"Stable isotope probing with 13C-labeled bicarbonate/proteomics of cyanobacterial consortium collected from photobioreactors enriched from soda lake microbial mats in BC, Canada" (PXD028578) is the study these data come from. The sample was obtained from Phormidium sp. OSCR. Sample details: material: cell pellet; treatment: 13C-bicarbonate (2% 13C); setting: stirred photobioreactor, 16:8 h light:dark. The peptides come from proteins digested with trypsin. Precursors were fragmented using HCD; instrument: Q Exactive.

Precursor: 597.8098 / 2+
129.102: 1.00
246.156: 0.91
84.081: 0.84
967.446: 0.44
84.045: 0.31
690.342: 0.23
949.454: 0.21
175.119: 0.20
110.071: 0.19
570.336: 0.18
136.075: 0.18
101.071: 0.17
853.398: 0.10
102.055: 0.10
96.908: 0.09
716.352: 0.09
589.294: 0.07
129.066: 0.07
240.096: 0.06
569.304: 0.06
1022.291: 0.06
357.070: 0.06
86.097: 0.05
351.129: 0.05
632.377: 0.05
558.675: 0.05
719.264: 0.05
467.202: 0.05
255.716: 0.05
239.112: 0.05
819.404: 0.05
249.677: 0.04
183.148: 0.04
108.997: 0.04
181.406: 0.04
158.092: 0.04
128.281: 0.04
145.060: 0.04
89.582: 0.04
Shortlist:
1. KVNYTVEDAR: almost certain
PTMs: none; Elemental formula: C51H83N15O18; Explained intensity: 57%; Cleavages seen: 6 of 9; Order not fixed by the main ion series: K1-V2, V6-D8
Peaks accounted for: y1 (175.12); y2 (246.16); y5 (589.29); y6 (690.34); y7 (853.40); y8 (967.45); b8 (949.45); y1-NH3 (158.09); immonium E-H2O (84.05); immonium K-NH3 (84.08); immonium E (102.06); immonium Y (136.08)